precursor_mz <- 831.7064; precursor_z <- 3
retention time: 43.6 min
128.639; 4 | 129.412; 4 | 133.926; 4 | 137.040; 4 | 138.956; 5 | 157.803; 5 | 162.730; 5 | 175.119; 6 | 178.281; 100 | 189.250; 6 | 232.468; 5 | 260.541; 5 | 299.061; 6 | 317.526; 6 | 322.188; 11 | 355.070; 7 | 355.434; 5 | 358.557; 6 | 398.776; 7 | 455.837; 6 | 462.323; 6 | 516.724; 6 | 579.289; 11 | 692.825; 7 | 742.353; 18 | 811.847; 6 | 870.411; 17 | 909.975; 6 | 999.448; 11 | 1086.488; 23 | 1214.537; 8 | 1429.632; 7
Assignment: LNKEM[Oxidation]VEGM[Oxidation]GGTQSEQYQEFR
Certainty: 90%
Alternatives: none close
PTMs: oxidation on M5 and oxidation on M9 | Elemental formula: C103H161N29O39S2 | Calculated monoisotopic mass: 2492.0948 Da | Share of listed intensity explained: 33% | Backbone bonds with an ion: 9 of 20 | Protein's organism: Homo sapiens | Precursor neutral mass: 2492.097 Da
Fragment ions:
175.119	y1
322.188	y2
579.289	y4
742.353	y5
870.411	y6
999.448	y7
1086.488	y8
1214.537	y9
1429.632	y12

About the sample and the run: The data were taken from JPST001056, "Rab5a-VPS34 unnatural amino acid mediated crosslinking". The sample originates from Homo sapiens. Conditions of this sample: material: SDS-PAGE gel band of crosslinked product (~126 kDa); treatment: crosslinking with Rab5a(Q79L)-GTP carrying BrCO6K at position 84; crosslinking partner: VPS34 complex II. Protease used: trypsin. The instrument in this experiment was Orbitrap Fusion Lumos.